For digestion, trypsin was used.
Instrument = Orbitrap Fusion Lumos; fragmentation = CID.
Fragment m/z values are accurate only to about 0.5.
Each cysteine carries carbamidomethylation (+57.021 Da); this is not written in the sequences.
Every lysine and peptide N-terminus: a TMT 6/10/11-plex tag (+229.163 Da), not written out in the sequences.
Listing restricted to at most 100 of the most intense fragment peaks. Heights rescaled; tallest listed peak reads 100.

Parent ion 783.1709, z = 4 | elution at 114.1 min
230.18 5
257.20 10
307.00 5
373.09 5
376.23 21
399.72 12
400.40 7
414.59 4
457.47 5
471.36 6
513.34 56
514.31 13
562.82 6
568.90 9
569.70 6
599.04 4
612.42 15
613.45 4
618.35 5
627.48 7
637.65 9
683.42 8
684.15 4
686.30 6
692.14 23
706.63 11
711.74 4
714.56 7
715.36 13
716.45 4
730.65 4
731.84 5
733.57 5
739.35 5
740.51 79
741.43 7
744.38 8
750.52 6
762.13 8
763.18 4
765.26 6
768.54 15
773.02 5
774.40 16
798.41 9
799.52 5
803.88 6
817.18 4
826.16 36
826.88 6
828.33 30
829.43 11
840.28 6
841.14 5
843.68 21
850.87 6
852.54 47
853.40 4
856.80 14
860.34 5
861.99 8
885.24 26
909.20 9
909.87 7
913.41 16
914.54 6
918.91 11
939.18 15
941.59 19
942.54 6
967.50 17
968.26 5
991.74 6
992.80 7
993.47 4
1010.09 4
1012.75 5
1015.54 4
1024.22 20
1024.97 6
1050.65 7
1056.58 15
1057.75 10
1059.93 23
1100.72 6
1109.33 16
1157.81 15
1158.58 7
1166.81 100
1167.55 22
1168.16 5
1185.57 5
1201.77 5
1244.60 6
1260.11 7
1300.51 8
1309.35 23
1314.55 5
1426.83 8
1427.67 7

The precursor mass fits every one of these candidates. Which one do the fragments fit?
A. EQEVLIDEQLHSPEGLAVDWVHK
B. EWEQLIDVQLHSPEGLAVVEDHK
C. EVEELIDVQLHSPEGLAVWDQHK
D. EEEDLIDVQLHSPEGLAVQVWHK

Answer: A

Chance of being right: 99%
Peak labels: 376.23 is y1+, 513.34 is y2+, 257.20 is y2++, 612.42 is y3+, 798.41 is y4+, 399.72 is y4++, 740.51 is y11++, 852.54 is y13++, 568.90 is y13+++, 909.20 is y14++, 715.36 is b4+, 828.33 is b5+, 941.59 is b6+, 1056.58 is b7+, 1185.57 is b8+, 1426.83 is b10+, 826.16 is b12++, 939.18 is b14++, 967.50 is b15++, 1024.22 is b16++, 1059.93 is b17++, 1109.33 is b18++, 1166.81 is b19++, 1309.35 is b21++, 843.68 is y13-H2O++, 1167.55 is b8-H2O+, 1157.81 is b19-H2O++, 692.14 is y16+++ or y10++, 514.31 is y2+ iso1, 613.45 is y3+ iso1, 716.45 is b4+ iso1, 799.52 is y4+ iso1, 829.43 is b5+ iso1, 942.54 is b6+ iso1, 1057.75 is b7+ iso1, 1427.67 is b10+ iso1